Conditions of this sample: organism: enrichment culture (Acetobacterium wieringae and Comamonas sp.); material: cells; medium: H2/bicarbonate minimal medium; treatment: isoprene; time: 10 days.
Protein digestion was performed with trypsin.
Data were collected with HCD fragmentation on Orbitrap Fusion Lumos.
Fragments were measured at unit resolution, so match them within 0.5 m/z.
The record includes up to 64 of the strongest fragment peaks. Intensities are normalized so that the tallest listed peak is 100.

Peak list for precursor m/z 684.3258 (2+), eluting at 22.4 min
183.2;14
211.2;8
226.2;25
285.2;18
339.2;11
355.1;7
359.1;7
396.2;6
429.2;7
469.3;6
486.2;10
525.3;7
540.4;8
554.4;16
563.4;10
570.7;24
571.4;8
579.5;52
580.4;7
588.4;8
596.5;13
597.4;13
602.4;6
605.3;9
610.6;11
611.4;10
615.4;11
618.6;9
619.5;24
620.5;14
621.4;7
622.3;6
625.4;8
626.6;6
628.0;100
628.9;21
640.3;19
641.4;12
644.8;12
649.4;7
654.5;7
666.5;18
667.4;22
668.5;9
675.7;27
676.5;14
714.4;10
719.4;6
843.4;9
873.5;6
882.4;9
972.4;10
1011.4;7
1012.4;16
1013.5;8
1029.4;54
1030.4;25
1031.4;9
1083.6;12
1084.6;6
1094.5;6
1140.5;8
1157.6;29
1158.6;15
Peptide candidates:
- LPKGEEVESNHE | 99%
PTMs: none | Precursor error: +0.4 ppm | Intensity explained: 54% | Cleavages seen: 9 of 11 | Order not fixed by the main ion series: S9-N10, H11-E12
Fragment assignments: {"183.2": "a2", "211.2": "b2", "285.2": "y2", "339.2": "b3", "396.2": "b4", "469.3": "y4-NH3", "486.2": "y4", "525.3": "b5", "579.5": "y10++", "615.4": "y5", "628.0": "y11++", "654.5": "b6", "675.7": "p-H2O++", "714.4": "y6", "843.4": "y7", "882.4": "b8", "972.4": "y8", "1011.4": "y9-H2O", "1012.4": "y9-NH3", "1013.5": "y9-NH3 isotope", "1029.4": "y9", "1030.4": "y9 isotope", "1083.6": "b10", "1084.6": "b10 isotope", "1140.5": "y10-NH3", "1157.6": "y10", "1158.6": "y10 isotope"}